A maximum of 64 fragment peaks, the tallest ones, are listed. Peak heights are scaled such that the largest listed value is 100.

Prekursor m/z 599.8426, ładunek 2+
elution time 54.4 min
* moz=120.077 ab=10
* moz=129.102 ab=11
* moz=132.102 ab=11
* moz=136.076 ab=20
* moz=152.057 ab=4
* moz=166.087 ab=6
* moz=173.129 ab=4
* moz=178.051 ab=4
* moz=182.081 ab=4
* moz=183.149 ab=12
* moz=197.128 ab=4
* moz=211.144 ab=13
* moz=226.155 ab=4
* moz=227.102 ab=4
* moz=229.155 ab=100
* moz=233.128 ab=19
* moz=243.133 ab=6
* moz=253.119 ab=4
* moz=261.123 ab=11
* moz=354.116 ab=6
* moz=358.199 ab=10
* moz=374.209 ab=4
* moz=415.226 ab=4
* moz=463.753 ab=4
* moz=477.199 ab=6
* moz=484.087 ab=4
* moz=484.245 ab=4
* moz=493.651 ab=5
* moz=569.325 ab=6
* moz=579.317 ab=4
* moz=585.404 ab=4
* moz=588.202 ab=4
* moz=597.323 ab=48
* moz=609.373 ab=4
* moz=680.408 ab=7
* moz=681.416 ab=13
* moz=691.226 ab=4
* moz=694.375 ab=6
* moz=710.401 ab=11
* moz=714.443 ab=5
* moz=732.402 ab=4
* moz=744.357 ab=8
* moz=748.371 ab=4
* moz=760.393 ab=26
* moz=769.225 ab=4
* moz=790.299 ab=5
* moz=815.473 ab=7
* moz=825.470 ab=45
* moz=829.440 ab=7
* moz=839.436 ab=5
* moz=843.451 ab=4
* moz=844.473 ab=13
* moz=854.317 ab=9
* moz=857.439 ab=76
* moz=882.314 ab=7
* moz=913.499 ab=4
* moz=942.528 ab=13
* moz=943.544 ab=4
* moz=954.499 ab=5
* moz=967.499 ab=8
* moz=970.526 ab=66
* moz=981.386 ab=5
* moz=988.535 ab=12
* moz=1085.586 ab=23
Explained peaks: y1 (132.10); y2 (229.16); y7 (825.47); y8 (988.54); y9 (1085.59); b2 (211.14); b3 (374.21); b7 (857.44); b8 (970.53); b7-H2O (839.44); a2 (183.15); a7 (829.44); a8 (942.53); internal PK (226.16); internal PY-CO (233.13); internal EL (243.13); internal PY (261.12); internal PKEEL (597.32); internal PKEELP (694.38); internal PYPKEE (744.36); imm. Y (136.08)
Hits:
1) IPYPKEELPL [0.99]
Mods: none | Elemental formula: C58H91N11O16 | Cleavages seen: 6 of 9 | Source protein: PHD finger protein 13 (PHF13, Q86YI8) | Position in protein: 42-51 | Residues the ladder does not order: P4-E7

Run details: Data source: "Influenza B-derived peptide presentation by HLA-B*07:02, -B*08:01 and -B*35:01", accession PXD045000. Source organism: Homo sapiens. Protease digestion: not performed. The instrument in this experiment was Q Exactive.